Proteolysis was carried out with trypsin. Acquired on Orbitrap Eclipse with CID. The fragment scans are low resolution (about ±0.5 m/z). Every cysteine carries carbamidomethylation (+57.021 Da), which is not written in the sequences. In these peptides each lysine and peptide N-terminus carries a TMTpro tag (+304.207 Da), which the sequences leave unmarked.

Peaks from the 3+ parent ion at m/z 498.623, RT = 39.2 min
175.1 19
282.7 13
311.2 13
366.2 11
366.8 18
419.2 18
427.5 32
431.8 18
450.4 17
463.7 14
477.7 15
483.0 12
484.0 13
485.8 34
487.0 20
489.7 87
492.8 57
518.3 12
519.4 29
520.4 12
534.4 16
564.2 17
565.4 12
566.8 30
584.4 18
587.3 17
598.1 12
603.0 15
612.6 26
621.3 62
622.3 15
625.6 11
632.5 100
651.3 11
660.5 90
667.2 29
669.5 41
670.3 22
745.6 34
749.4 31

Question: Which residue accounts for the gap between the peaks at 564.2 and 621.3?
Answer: Subtraction gives 57.1, which matches the residue mass of glycine (G) (57.0).

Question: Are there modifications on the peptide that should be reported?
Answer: No, nothing to report.

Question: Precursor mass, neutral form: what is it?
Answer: Take the m/z, subtract 1.00728, multiply what remains by 3, and you get 1492.847 Da.

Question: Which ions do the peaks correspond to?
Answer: {"y1": 175.1, "y5++": 311.2, "y7++": 431.8, "parent-H2O+++": 492.8, "b2": 519.4, "b2 M+1": 520.4, "b7++": 534.4, "y4": 564.2, "b8++": 603.0, "y5": 621.3, "y5 M+1": 622.3, "b3": 632.5, "b9++": 660.5, "b4": 745.6, "y6": 749.4}

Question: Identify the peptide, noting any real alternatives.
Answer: TLLLQGHHDR
Estimated probability: 0.99

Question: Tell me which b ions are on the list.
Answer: b2, b3, b4, b7, b8 and b9.

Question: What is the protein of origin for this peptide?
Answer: WD repeat and FYVE domain-containing protein 1 (Wdfy1, E9Q4P1), residues 235 to 244.

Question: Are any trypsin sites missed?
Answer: No missed cleavages.

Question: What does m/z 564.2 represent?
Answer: The peak at m/z 564.2 comes from y4, that is, the last 4 residues (HHDR), charge 1+.